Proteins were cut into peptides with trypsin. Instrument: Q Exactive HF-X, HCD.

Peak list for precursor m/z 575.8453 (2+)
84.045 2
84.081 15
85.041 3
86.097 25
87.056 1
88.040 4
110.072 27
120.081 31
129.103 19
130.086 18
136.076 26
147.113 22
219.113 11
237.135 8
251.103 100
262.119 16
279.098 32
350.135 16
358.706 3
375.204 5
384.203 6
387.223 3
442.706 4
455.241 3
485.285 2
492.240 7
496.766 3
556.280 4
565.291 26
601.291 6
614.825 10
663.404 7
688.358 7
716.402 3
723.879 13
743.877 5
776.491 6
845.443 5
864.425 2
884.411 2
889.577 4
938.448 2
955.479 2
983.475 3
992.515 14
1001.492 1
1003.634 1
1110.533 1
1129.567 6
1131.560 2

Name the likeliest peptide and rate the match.
1. FNLISLTSKK | confident

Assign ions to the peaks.
F immonium (120.081); L/I immonium (86.097); y1 (147.113); y1-H2O (129.103); y1-NH3 (130.086); b2 (262.119); K-NH3 immonium (84.081); y6 (663.404); y7 (776.491); b3 (375.204); y8 (889.577); N immonium (87.056)

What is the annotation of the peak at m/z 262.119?
Peak at m/z 262.119, assigned b2: the first 2 residues (FN), charge 1+.

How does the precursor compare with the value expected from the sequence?
Calculation gives m/z 575.8452, hence an error of +0.2 ppm.